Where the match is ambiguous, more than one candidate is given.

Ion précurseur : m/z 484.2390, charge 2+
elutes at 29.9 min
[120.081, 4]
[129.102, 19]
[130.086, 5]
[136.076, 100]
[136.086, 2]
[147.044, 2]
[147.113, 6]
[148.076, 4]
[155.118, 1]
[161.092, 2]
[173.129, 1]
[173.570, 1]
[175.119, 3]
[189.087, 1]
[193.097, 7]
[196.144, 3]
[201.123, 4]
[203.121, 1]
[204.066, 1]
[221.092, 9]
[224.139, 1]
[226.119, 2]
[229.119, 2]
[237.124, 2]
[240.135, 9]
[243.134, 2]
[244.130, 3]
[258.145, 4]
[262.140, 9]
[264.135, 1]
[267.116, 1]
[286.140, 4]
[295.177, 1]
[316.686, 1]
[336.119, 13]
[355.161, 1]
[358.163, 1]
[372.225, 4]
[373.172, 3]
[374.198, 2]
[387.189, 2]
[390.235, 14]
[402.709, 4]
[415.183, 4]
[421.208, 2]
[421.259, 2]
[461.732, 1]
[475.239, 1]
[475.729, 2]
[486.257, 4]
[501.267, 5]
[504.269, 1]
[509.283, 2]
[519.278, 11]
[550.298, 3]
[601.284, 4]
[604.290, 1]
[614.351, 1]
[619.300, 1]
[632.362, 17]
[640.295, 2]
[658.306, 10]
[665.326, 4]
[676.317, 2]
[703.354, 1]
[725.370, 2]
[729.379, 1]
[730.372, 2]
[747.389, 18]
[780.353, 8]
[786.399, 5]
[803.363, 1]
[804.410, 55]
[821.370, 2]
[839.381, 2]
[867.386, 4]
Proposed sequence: YGDLEKDK
Confidence: 0.99
Molecular formula: C42H66N10O16
Calculated monoisotopic mass: 966.4658 Da
Precursor error: -2.5 ppm
Share of listed intensity explained: 80%
Cleavages seen: 7 of 7
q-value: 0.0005
Protein's organism: Mus musculus
Termini: one end was not made by the enzyme
Peak labels: 147.113 -> y1, 262.140 -> y2, 390.235 -> y3, 519.278 -> y4, 632.362 -> y5, 316.686 -> y5^2, 747.389 -> y6, 374.198 -> y6^2, 804.410 -> y7, 402.709 -> y7^2, 221.092 -> b2, 336.119 -> b3, 821.370 -> b7, 129.102 -> y1-H2O, 130.086 -> y1-NH3, 244.130 -> y2-H2O, 372.225 -> y3-H2O, 501.267 -> y4-H2O, 614.351 -> y5-H2O, 729.379 -> y6-H2O, 786.399 -> y7-H2O, 803.363 -> b7-H2O, 193.097 -> a2, 475.239 -> prec-H2O^2, 475.729 -> prec-NH3^2, 201.123 -> DL-CO internal, 229.119 -> DL internal, 240.135 -> EK-H2O internal, 243.134 -> LE internal, 258.145 -> EK internal, 286.140 -> GDL internal, 355.161 -> EKD-H2O internal, 358.163 -> DLE internal, 373.172 -> EKD internal, 415.183 -> GDLE internal, 486.257 -> DLEK internal, 136.076 -> immonium Y

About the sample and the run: Species sampled: Mus musculus. Recorded for this sample: material: lacrimal gland; strain: BALB/c; health: healthy control; time: 38 weeks of age; extract: urea lysate, S-Trap tryptic digest. Protease: trypsin. Which instrument and fragmentation? Orbitrap Fusion ETD and HCD.